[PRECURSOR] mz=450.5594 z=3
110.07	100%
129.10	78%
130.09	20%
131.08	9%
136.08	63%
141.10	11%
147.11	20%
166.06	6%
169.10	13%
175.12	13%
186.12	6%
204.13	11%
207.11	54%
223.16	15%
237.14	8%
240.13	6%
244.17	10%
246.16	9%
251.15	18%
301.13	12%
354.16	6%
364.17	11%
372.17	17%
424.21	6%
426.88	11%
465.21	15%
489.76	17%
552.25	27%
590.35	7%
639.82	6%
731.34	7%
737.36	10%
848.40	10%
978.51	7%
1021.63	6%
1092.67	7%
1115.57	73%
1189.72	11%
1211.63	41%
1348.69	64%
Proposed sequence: AYHLQK(+57.02)STC(+57.02)GK
Chance of being right: 90%
Calculated mass: 1348.6558 Da; Mass error: +0.4 ppm; Bonds covered: 9 of 10
Peak annotations: {"147.11": "y1", "204.13": "y2", "364.17": "y3", "465.21": "y4", "552.25": "y5", "737.36": "y6", "978.51": "y8", "489.76": "y8++", "1115.57": "y9", "639.82": "y10++", "426.88": "y10+++", "372.17": "b3", "129.10": "y1-H2O", "130.09": "y1-NH3", "186.12": "y2-H2O", "848.40": "y7-NH3", "424.21": "y7-H2O++", "354.16": "b3-H2O", "207.11": "a2", "223.16": "int HL-CO", "251.15": "int HL", "301.13": "int YH", "110.07": "Imm-H", "136.08": "Imm-Y"}

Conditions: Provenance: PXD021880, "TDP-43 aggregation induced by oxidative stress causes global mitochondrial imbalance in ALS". The biological material was derived from Mus musculus. Protease: trypsin. Spectrometer: Q Exactive HF. Fragment m/z values are singly charged equivalents where a charge could be assigned, and as recorded otherwise.